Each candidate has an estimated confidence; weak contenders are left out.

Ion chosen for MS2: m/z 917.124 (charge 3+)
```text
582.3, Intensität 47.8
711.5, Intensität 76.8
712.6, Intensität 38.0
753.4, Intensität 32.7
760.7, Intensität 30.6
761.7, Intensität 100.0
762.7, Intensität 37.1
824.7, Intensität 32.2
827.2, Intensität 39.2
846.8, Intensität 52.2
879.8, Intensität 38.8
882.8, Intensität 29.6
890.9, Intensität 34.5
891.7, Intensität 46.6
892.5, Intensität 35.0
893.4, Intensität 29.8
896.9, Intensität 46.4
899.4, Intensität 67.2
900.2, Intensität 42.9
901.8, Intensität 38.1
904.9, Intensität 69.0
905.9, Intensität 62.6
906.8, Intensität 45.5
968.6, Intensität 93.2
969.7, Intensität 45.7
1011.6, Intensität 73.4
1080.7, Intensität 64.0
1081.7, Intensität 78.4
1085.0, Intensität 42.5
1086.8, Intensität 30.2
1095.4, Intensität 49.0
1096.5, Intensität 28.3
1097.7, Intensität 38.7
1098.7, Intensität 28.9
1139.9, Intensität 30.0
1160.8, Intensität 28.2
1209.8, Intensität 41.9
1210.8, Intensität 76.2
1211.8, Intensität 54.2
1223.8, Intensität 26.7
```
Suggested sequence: SVSSLSPASNQPIATVIEGSLEDYER
Assignment confidence: 0.90
Competing matches: none found
Elemental formula: C117H189N31O45
Monoisotopic mass: 2748.3454 Da
Cleavages seen: 9 of 25
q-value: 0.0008
Fragment ions: y4 (582.3), y5 (711.5), y6 (824.7), y8 (968.6), y9 (1097.7), y10 (1210.8), y15(2+) (846.8), y20(2+) (1095.4), b17(2+) (827.2), b18(2+) (891.7), b22(2+) (1085.0), b24(2+) (1223.8), b18-H2O(2+) (882.8), y5 iso1 (712.6), y8 iso1 (969.7), y9 iso1 (1098.7), y10 iso1 (1211.8)

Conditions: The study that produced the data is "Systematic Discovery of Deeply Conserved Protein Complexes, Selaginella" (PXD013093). Organism: Selaginella moellendorffii. Sample details: run type: fraction series; material: green tissue; extract: native protein extract, size exclusion chromatography; fraction: SEC fraction 06. The protease here was trypsin. Source instrument: Orbitrap Fusion Lumos. Expect fragment mass errors of up to 0.5 m/z.